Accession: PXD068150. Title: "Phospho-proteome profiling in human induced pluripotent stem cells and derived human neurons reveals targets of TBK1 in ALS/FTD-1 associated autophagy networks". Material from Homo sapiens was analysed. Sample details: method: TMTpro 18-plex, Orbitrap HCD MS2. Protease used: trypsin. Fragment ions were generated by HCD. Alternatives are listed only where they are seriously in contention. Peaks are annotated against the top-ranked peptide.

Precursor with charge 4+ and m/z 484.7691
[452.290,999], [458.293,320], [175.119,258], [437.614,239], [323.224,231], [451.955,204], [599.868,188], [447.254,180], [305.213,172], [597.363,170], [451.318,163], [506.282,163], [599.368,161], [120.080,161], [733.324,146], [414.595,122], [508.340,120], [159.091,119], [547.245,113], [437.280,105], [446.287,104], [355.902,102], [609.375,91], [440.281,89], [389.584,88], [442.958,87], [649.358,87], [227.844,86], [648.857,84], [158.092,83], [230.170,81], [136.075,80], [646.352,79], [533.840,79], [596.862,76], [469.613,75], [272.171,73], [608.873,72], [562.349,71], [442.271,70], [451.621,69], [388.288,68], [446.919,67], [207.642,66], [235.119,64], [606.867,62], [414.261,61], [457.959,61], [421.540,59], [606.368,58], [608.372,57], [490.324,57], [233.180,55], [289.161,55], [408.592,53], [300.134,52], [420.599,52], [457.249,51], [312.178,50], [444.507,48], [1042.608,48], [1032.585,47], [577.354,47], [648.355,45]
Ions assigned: {"y1": 175.12, "cleaved tag": 305.21, "y5": 733.32, "imm(W)": 159.09, "y4": 547.25, "y1-17": 158.09, "b4^2": 533.84, "b3^2": 490.32, "y2": 289.16}
Proposed peptides: {"[+304.2071]-LK[+304.2071]ESHWEENR": "probable, 90%"}
Mods: a TMTpro tag on the N-terminus and a TMTpro tag on K2
Chemical formula: C73[13C]14H136N20[15N]4O25
Monoisotopic mass: 1935.0460 Da
Error: +0.7 ppm
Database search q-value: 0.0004
Protein's organism: Homo sapiens